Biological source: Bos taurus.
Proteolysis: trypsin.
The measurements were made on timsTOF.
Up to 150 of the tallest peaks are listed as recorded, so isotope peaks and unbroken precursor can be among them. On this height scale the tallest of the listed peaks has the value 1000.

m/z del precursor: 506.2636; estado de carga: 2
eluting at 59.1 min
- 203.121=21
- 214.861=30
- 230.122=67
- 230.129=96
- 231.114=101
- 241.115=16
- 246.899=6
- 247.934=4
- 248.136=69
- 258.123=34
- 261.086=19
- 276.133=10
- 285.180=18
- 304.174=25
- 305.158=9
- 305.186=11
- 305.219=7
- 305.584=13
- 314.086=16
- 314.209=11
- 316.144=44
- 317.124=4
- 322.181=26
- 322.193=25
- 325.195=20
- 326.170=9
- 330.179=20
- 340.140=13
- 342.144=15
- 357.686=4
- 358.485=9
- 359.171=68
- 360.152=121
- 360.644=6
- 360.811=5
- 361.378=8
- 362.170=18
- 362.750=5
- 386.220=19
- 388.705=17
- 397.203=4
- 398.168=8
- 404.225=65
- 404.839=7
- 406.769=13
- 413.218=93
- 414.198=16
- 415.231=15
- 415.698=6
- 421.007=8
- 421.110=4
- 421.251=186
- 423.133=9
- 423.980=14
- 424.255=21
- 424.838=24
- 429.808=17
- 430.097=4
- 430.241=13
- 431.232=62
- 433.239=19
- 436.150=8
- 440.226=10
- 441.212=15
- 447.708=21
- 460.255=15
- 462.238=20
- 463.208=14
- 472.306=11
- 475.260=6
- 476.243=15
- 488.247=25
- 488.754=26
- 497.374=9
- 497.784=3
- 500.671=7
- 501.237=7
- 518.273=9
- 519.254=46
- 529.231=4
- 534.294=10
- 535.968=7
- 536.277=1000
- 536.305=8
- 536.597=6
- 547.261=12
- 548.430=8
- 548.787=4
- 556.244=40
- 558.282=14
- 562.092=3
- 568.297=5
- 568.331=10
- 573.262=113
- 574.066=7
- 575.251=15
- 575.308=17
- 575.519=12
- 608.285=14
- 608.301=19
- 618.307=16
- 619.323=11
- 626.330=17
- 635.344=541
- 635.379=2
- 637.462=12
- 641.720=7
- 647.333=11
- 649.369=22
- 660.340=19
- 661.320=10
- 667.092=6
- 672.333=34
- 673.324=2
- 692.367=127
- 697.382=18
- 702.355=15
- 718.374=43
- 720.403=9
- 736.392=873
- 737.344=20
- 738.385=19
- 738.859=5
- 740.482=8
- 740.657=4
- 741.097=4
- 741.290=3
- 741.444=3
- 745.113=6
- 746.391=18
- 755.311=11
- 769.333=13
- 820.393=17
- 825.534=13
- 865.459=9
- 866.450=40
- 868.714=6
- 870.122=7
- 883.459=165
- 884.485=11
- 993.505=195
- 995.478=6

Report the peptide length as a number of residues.
Its length is 8 residues.

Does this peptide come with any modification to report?
No.

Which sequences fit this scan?
QFTVDVFR 99%

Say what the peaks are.
m/z 322.181: y2
m/z 421.251: y3
m/z 536.277: y4
m/z 635.344: y5
m/z 736.392: y6
m/z 883.459: y7
m/z 276.133: b2
m/z 476.243: b4
m/z 304.174: y2-H2O
m/z 305.158: y2-NH3
m/z 404.225: y3-NH3
m/z 519.254: y4-NH3
m/z 718.374: y6-H2O
m/z 258.123: b2-H2O
m/z 359.171: b3-H2O
m/z 360.152: b3-NH3
m/z 573.262: b5-H2O
m/z 672.333: b6-H2O
m/z 248.136: a2
m/z 362.170: int(DVF)

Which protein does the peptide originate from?
Zona pellucida sperm-binding protein 3 (ZP3, P48830), residues 261 to 268.

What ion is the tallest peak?
The ion at m/z 536.277 is y4, corresponding to the last 4 residues (DVFR), charge 1+.

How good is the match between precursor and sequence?
Theory gives m/z 506.2665; the error is then -5.8 ppm.